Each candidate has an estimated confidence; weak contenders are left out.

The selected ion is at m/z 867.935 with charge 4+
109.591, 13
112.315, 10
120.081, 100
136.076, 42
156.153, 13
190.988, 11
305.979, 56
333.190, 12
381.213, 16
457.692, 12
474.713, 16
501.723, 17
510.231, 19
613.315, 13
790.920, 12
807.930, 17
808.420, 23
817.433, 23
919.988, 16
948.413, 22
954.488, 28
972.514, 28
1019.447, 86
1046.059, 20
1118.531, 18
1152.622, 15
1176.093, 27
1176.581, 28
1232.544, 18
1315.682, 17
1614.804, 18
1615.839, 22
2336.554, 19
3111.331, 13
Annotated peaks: 120.081 -> Imm-F; 1019.447 -> b8+; 136.076 -> Imm-Y; 954.488 -> y7+; 1176.093 -> y20++; 817.433 -> y6+; 948.413 -> b7+; 510.231 -> b8++; 1118.531 -> b9+; 1232.544 -> b11+; 1315.682 -> y10+; 807.930 -> y13++; 501.723 -> b8-NH3++; 474.713 -> b7++; 381.213 -> y3+; 919.988 -> y15-NH3++; 1152.622 -> y9+
Rank 1: YRQENQEAVGGFFSQIGELYVVHHLWAYK
Conf.: 0.90
Modified residues: none; Formula: C162H230N42O44; Explained intensity: 60%; Backbone bonds with an ion: 10 of 28; Protein: Protein NipSnap homolog 1 (NIPSNAP1, Q9BPW8); Residues: 210-238; Protein's organism: Homo sapiens; Neutral mass: 3467.711 Da

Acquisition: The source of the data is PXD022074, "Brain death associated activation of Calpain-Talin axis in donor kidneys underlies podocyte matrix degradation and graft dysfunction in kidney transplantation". The origin of the sample is Homo sapiens. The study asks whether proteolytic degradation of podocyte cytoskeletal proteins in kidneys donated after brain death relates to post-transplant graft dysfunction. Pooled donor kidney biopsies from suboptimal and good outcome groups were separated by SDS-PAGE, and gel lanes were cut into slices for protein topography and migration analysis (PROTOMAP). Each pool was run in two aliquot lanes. The sample: run type: fraction series; material: kidney cortex biopsy, pooled; fraction: gel slice 18. Digestion enzyme: trypsin. Tandem mass spectra were obtained on Q Exactive HF.